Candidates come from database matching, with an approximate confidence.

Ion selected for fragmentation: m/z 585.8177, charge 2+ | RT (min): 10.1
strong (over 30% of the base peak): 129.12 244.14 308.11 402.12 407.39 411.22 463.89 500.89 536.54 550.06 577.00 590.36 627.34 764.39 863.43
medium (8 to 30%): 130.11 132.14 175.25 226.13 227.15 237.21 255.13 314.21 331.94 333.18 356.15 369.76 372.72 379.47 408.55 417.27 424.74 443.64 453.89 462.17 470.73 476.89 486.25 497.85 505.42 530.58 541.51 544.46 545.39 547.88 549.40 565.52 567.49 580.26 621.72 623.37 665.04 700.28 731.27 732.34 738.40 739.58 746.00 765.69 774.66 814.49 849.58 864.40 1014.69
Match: VAHVHPHAFR [99%]
Calculated monoisotopic mass: 1169.6206 Da
Mass error: +0.2 ppm
Share of listed intensity explained: 34%
Protein match: Reticulon-4 receptor (RTN4R, Q9BZR6)
Residues: 214-223
Taxon: Homo sapiens
Neutral mass: 1169.621 Da
Order not shown by the fragments: P6-A8
Assignments:
ion	m/z
y1	175.25
y5	627.34
y5²⁺	314.21
y6	764.39
y7	863.43
y8²⁺	500.89
y9²⁺	536.54
b3	308.11
b4	407.39
b8	849.58
b6-H2O	623.37
prec-H2O²⁺	577.00
y7 isotope	864.40

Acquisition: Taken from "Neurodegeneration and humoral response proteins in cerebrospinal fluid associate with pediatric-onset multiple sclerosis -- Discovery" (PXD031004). Sample species: Homo sapiens. Sample conditions: material: cerebrospinal fluid; time: first demyelinating attack. Proteins were digested with trypsin. Spectrometer: Orbitrap Fusion. Fragments were measured at unit resolution, so match them within 0.5 m/z.